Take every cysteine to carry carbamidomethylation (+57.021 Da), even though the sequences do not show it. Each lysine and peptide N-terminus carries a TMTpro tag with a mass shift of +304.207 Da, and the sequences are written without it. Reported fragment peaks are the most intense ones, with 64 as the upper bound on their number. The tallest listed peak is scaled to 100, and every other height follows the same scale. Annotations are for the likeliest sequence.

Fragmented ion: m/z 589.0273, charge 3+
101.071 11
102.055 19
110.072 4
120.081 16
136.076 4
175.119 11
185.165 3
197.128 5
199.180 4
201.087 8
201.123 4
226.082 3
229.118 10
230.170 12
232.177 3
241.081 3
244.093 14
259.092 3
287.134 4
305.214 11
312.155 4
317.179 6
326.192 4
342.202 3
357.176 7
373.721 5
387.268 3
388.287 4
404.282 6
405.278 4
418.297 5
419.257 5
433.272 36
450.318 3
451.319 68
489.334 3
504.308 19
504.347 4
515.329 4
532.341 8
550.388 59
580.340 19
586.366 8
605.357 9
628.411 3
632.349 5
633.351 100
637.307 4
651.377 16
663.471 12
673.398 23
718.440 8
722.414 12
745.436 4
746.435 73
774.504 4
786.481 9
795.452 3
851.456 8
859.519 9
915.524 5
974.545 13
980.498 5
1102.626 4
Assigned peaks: 101.071 (Q immonium), 102.055 (E immonium), 201.087 (internal AE), 201.123 (internal ID-CO), 229.118 (internal ID), 244.093 (internal DQ), 305.214 (cleaved tag), 342.202 (internal IID), 357.176 (internal IDQ), 405.278 (a1), 433.272 (b1), 451.319 (y1), 504.308 (b2), 550.388 (y2), 605.357 (a3), 633.351 (b3), 663.471 (y3), 718.440 (a4), 746.435 (b4), 774.504 (y4-NH3), 859.519 (b5), 974.545 (b6)
Call: QAEIIDQLVK (prob. 99%)
Modifications: only the fixed ones | Theoretical neutral mass: 1764.0642 Da | Error: -2.4 ppm | Cleavages seen: 9 of 9
Likely also present: QFAAEEISAQVLR, charge 3, m/z 589.33; its peaks: 175.119 (y1), 387.268 (y3), 515.329 (y4), 580.340 (b2), 586.366 (y5), 651.377 (b3), 673.398 (y6), 722.414 (b4), 786.481 (y7), 851.456 (b5), 915.524 (y8), 980.498 (b6)

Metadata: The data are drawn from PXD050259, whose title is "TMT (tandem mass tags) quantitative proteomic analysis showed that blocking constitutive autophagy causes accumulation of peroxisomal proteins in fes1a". The material is from Arabidopsis thaliana. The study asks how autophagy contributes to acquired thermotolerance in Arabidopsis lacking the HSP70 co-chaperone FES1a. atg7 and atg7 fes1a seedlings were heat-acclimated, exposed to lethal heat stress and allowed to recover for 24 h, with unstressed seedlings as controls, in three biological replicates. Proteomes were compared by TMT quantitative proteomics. Conditions of this sample: material: seedlings; medium: MS solid medium. Enzymatic digestion was performed using trypsin. The measurements used Q Exactive HF as the mass spectrometer and HCD for fragmentation.